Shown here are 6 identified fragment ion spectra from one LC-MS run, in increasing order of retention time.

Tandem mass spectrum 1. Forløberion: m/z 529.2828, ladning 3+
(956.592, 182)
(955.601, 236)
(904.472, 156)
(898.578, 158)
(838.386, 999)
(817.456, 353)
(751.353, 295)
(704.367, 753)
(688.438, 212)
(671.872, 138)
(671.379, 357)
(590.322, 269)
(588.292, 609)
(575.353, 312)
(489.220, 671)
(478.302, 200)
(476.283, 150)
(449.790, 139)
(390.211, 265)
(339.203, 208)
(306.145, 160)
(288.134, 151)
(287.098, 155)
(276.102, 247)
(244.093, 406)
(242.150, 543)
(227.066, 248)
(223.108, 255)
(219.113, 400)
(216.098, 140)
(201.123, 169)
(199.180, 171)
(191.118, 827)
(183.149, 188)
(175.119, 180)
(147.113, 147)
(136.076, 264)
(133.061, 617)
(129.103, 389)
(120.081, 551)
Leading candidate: DQGDN(deam)VGPLIVSNKK at M+1
Match confidence: 85%
Alternative assignments: none
Molecular formula: C67H113N19O25; Bond coverage: 7 of 14; From protein: CDGSH iron-sulfur domain-containing protein 2 homologue (PSYICH_LOCUS2289, A0A9P0CHN1); Taxon: Psylliodes chrysocephalus; Stretches of unproven order: D1-Q2, G3-V6, P8-L9, S12-K14
Fragment matches:
y1	147.113
y4	476.283
y5	575.353
y6	688.438
y8	898.578
y8(2+)	449.790
y9	955.601
y9(2+)	478.302
y13(2+)	671.379
b2	244.093
y1-H2O	129.103
b2-NH3	227.066
a2	216.098

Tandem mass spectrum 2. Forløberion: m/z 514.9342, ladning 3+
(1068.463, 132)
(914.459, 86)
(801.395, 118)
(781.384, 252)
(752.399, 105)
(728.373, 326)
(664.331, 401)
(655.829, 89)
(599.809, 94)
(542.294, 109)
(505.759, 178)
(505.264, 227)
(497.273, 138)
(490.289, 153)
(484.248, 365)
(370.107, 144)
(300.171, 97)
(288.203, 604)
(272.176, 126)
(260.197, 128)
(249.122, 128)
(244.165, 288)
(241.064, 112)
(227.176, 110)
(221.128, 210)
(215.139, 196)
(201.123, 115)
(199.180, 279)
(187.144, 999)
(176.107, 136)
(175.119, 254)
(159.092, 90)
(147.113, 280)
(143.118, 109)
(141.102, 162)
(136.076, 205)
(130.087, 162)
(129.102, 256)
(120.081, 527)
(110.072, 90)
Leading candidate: TLEDYDRIEFIK at M+1
Match confidence: 90%
Alternative assignments: none
Molecular formula: C70H108N16O23; Bond coverage: 5 of 11; Stretches of unproven order: T1-L2, Y5-F10
Fragment matches:
y1	147.113
y2	260.197
y8(2+)	542.294
y9(2+)	599.809
y10(2+)	664.331
b2	215.139
y1-H2O	129.102
y1-NH3	130.087
a2	187.144
immonium F	120.081
immonium Y	136.076

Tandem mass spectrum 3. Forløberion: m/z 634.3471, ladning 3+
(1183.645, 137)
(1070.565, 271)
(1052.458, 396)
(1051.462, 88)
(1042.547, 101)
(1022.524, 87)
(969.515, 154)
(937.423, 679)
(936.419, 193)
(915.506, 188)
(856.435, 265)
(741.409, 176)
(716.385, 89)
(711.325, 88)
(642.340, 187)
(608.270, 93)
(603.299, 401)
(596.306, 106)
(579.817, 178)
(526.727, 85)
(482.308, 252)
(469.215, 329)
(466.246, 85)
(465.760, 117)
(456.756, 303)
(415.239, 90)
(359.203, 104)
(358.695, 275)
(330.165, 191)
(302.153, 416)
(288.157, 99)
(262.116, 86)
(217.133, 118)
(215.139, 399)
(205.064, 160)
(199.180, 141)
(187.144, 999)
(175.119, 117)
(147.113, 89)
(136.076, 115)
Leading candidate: HNITHILTIDVC(cam)PLPR at M+2
Match confidence: 99%
Alternative assignments: none
Molecular formula: C84H139N25O23S; Bond coverage: 10 of 15; From protein: Protein-tyrosine-phosphatase (PSYICH_LOCUS6107, A0A9P0GBS8); Taxon: Psylliodes chrysocephalus; Stretches of unproven order: H1-T4, P13-P15
Fragment matches:
y1	175.119
y4	482.308
y5	642.340
y6	741.409
y7	856.435
y8	969.515
y9	1070.565
y10	1183.645
b4	466.246
b5	603.299
b5(2+)	302.153
b6	716.385
b6(2+)	358.695
b7(2+)	415.239
b8(2+)	465.760
b10(2+)	579.817
b8-H2O(2+)	456.756
internal IT-CO	187.144
internal IT	215.139
internal TID	330.165

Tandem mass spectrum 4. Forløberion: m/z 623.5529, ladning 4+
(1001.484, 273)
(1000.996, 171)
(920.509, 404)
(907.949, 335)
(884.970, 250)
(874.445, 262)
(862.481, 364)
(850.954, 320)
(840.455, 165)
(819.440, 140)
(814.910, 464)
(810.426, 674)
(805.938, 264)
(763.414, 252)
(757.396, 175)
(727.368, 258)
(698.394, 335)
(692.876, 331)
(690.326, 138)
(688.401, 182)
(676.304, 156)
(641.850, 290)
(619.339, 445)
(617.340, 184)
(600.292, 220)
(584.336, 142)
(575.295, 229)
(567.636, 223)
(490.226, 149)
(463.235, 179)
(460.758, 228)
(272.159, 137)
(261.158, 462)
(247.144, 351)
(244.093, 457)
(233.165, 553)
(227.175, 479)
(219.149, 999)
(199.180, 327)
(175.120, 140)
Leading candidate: FVDQWWDEFGELKPLHAMNK at M+1
Match confidence: 99%
Alternative assignments: none
Molecular formula: C117H164N28O31S; Bond coverage: 11 of 19; From protein: Ubiquinone biosynthesis O-methyltransferase, mitochondrial (coq3, A0A9P0GHU6); Taxon: Psylliodes chrysocephalus; Stretches of unproven order: F1-V2, D3-Q4, G10-K13, P14-L15, A17-M18, N19-K20
Fragment matches:
y2	261.158
y4	463.235
y5	600.292
y7	810.426
y11(2+)	619.339
y12(2+)	692.876
y13(2+)	757.396
y14(2+)	814.910
y15(2+)	907.949
y16(2+)	1000.996
b2	247.144
b4	490.226
b5	676.304
a2	219.149
internal DQ	244.093

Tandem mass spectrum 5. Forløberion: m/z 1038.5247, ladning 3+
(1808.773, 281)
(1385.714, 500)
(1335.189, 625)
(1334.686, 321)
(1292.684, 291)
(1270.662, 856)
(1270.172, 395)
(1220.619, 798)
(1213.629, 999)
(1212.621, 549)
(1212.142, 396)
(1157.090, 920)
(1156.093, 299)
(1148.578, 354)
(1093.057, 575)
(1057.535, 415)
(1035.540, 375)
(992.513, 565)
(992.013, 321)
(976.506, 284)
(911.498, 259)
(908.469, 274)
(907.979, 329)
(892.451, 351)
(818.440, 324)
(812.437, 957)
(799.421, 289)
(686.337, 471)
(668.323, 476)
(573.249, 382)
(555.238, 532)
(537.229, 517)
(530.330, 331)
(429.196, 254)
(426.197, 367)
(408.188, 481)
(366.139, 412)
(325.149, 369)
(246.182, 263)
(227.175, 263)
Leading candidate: SGPTTEILQAMAQYTNIEKNEYVNAVVK at M+2
Match confidence: 90%
Alternative assignments: none
Molecular formula: C136H219N35O46S; Bond coverage: 11 of 27; From protein: Vitellogenin (PSYICH_LOCUS4159, A0A9P0GA57); Taxon: Psylliodes chrysocephalus; Stretches of unproven order: S1-T5, A12-I17, E18-K19, N20-V23, N24-V26, V27-K28
Fragment matches:
y2	246.182
y5	530.330
y9	1035.540
y11	1292.684
y17(2+)	992.013
y18(2+)	1057.535
y19(2+)	1093.057
y20(2+)	1157.090
y21(2+)	1213.629
y22(2+)	1270.172
y23(2+)	1334.686
b6	573.249
b7	686.337
b8	799.421
y20-NH3(2+)	1148.578
b4-H2O	325.149
b5-H2O	426.197
b6-H2O	555.238
b7-H2O	668.323
internal IL	227.175
internal PTTE	429.196
y17(2+) iso1	992.513
y22(2+) iso1	1270.662
y23(2+) iso1	1335.189

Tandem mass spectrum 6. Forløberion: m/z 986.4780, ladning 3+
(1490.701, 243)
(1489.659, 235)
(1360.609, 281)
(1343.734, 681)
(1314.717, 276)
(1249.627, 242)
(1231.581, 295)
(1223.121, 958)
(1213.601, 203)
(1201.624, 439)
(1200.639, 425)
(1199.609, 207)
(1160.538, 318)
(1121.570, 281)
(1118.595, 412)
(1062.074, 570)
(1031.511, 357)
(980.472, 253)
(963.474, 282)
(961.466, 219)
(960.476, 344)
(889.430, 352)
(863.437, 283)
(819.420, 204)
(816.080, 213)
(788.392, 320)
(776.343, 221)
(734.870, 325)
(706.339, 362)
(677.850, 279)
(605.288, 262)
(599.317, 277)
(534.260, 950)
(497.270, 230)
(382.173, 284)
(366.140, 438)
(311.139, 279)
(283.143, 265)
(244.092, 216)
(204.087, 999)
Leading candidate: RLEAEKDELQAALEEAEAALEQEENK at M+1
Match confidence: 90%
Alternative assignments: none
Molecular formula: C123H202N34O50; Bond coverage: 10 of 25; From protein: Myosin heavy chain, muscle (PSYICH_LOCUS1747, A0A9P0CBR1); Taxon: Psylliodes chrysocephalus; Stretches of unproven order: R1-E5, K6-A12, E21-K26
Fragment matches:
y6	776.343
y7	889.430
y8	960.476
y9	1031.511
y10	1160.538
y11	1231.581
y12	1360.609
y13	1489.659
b5	599.317
b12(2+)	677.850
b15(2+)	863.437
b17(2+)	963.474
precursor-NH3(3+)	980.472

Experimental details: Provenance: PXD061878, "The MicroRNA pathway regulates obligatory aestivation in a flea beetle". The sample was prepared from Psylliodes chrysocephalus. The digestion used trypsin. Acquisition: HCD on Q Exactive.